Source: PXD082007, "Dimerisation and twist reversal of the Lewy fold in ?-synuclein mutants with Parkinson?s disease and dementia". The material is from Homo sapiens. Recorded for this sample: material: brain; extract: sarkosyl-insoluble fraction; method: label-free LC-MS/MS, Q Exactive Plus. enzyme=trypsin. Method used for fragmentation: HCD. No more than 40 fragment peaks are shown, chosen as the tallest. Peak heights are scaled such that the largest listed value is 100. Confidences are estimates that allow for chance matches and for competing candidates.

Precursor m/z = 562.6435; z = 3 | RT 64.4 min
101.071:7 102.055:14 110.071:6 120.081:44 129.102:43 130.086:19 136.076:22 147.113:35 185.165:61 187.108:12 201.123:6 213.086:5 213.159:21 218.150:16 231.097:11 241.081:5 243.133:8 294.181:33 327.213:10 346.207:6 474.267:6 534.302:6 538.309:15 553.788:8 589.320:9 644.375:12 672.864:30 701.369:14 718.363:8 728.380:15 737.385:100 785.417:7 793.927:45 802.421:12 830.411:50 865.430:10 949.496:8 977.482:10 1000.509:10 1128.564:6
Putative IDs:
#1 VLELRTQSDGIQQAK	99%
Mods: none
Theoretical neutral mass: 1684.9108 Da
Bonds covered: 9 of 14
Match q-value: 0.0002
From protein: Protein cereblon (CRBN, Q96SW2)
Residues: 167-181
Species: Homo sapiens
Peak identities: Imm-Q = 101.071, Imm-E = 102.055, y(1)-18 = 129.102, y(1)-17 = 130.086, y(1) = 147.113, a(2) = 185.165, y(2)-17 = 201.123, b(2) = 213.159, y(2) = 218.150, internal LE = 243.133, y(5)^2 = 294.181, y(3) = 346.207, y(4) = 474.267, y(6) = 644.375, y(12)^2 = 672.864, y(13)-18^2 = 728.380, y(13)^2 = 737.385, y(14)-17^2 = 785.417, y(14)^2 = 793.927